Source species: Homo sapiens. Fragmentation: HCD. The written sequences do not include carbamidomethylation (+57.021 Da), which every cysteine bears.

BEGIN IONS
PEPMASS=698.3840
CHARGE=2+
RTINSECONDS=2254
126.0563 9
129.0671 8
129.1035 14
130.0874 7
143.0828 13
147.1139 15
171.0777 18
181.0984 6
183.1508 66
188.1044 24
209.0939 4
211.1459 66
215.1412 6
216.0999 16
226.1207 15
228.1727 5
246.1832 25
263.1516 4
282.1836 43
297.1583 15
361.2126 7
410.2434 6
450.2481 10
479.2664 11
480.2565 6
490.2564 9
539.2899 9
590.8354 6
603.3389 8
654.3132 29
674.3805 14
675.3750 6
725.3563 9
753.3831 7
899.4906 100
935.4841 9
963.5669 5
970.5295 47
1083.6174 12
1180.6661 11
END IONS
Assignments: 129.1035 = y1-H2O; 130.0874 = y1-NH3; 147.1139 = y1; 183.1508 = int PL-CO; 188.1044 = a2; 211.1459 = int PL; 216.0999 = b2; 226.1207 = int PQ; 228.1727 = y2-H2O; 246.1832 = y2; 282.1836 = int PLA; 297.1583 = int APQ; 361.2126 = y3; 410.2434 = int LAPQ; 450.2481 = y8^2; 479.2664 = b5-H2O; 490.2564 = y4; 539.2899 = int PQALE; 590.8354 = y11^2; 603.3389 = y5; 654.3132 = int PQALED; 674.3805 = y6; 899.4906 = y8; 970.5295 = y9; 1083.6174 = y10; 1180.6661 = y11
First choice: NTPLAPQALEDVK (prob. 99%)
Modifications: none
Precursor mass error: +9.2 ppm
Share of listed intensity explained: 84%
Protein match: Mitochondrial Rho GTPase 1 (RHOT1, Q8IXI2)
Position in protein: 218-230
Organism: Homo sapiens